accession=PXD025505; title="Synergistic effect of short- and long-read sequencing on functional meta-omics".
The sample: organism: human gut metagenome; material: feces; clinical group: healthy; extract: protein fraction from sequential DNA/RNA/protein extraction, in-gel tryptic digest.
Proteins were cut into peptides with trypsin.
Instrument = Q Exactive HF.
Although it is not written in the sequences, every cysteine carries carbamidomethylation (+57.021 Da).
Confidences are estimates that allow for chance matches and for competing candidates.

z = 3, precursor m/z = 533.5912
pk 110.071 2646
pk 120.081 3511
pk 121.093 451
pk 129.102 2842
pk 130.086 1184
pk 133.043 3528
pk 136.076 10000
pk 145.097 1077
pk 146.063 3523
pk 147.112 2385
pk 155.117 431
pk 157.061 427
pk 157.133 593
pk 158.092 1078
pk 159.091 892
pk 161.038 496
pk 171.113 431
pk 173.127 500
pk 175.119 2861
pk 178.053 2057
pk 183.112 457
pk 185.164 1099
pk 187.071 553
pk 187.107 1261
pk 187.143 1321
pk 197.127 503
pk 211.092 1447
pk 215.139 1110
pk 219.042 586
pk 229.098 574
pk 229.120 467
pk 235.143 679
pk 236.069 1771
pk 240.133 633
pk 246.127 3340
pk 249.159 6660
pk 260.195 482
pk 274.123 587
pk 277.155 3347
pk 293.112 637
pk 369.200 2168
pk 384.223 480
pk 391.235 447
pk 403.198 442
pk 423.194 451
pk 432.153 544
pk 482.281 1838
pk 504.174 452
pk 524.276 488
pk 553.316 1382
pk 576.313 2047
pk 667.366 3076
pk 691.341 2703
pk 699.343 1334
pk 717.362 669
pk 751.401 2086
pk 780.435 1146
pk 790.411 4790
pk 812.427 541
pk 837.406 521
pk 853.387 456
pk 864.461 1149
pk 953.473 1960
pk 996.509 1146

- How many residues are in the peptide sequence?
  14 residues in total.

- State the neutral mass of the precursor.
  The calculation (m/z − 1.00728) × 3 returns 1597.752 Da.

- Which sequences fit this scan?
  1. CIDDVSEINAIGHR (0.99)

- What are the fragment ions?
  110.071 (imm(H)); 133.043 (a(1)); 158.092 (y(1)-NH3); 175.119 (y(1)); 246.127 (a(2)); 274.123 (b(2)); 369.200 (y(3)); 482.281 (y(4)); 504.174 (b(4)); 553.316 (y(5)); 667.366 (y(6)); 780.435 (y(7)); 996.509 (y(9))

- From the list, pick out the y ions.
  y1, y3, y4, y5, y6, y7 and y9.

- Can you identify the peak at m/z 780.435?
  m/z 780.435 = y(7); the last 7 residues (INAIGHR), charge 1+.